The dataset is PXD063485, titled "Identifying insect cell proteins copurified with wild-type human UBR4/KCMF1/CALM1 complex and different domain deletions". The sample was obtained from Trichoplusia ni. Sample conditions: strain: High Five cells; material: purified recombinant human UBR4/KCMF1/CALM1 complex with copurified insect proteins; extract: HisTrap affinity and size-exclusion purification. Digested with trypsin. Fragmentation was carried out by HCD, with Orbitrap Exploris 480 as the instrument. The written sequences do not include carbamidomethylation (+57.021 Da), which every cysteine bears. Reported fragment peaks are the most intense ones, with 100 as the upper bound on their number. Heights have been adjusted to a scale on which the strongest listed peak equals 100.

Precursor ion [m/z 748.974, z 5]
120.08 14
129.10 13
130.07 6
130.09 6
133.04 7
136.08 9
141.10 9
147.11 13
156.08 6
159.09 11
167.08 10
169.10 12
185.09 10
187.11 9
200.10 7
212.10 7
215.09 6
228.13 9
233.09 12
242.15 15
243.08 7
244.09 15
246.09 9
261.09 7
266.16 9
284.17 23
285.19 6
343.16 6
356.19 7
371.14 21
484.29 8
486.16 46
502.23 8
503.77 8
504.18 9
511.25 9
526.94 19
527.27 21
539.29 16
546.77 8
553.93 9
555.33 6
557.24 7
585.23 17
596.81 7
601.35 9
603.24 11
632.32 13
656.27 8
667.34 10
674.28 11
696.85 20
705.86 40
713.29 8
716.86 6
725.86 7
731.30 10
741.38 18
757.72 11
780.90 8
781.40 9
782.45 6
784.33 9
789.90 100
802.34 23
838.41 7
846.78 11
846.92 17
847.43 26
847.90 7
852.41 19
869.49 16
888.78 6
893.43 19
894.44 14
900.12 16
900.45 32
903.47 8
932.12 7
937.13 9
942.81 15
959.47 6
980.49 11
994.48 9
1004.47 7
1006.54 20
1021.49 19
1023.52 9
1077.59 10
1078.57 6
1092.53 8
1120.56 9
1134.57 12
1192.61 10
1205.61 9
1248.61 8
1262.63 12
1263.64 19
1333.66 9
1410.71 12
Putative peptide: EMQDVAGALQCYTRAIQINPAFADAHSNLASIHK
How sure: 0.99
Could also be: none
PTMs: only the fixed ones
Elemental formula: C161H254N48O51S2
Calculated monoisotopic mass: 3739.8199 Da
Explained intensity: 71%
Backbone bonds with an ion: 24 of 33
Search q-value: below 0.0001
Protein: protein O-GlcNAc transferase (LOC113498372, A0A7E5W1N0)
Location: 435-468
Protein's organism: Trichoplusia ni
Precursor neutral mass: 3739.834 Da
Residues the ladder does not order: E1-M2, Q3-D4, Y12-Q17, N28-L29, S31-I32
Peak identities: imm. F at 120.08 | y1-H2O at 129.10 | y1-NH3 at 130.09 | imm. C(cam) at 133.04 | imm. Y at 136.08 | int(PA-CO) at 141.10 | y1 at 147.11 | int(PA) at 169.10 | int(AGA) at 200.10 | int(NP) at 212.10 | int(IN) at 228.13 | a2 at 233.09 | int(LQ) at 242.15 | b2-H2O at 243.08 | int(QD) at 244.09 | b2 at 261.09 | y2-H2O at 266.16 | y2 at 284.17 | int(QDV) at 343.16 | int(QIN) at 356.19 | b3-H2O at 371.14 | y4 at 484.29 | b4-H2O at 486.16 | int(PAFAD) at 502.23 | y9^2 at 503.77 | b4 at 504.18 | y15^3 at 526.94 | y15^3 iso1 at 527.27 | y10^2 at 539.29 | y5 at 555.33 | b5-H2O at 585.23 | y11^2 at 596.81 | b5 at 603.24 | y12^2 at 632.32 | b6-H2O at 656.27 | b6 at 674.28 | y13-H2O^2 at 696.85 | y13^2 at 705.86 | b7-H2O at 713.29 | b7 at 731.30 | y14^2 at 741.38 | y15-H2O^2 at 780.90 | y15-NH3^2 at 781.40 | y7 at 782.45 | b8-H2O at 784.33 | y15^2 at 789.90 | b8 at 802.34 | y16-NH3^2 at 838.41 | y23^3 at 846.78 | y16^2 at 846.92 | y16^2 iso1 at 847.43 | y8 at 869.49 | y24^3 at 900.12 | y24^3 iso1 at 900.45 | y17^2 at 903.47 | y25^3 at 942.81 | y9 at 1006.54 | y10 at 1077.59 | y11 at 1192.61 | y12 at 1263.64 | y13 at 1410.71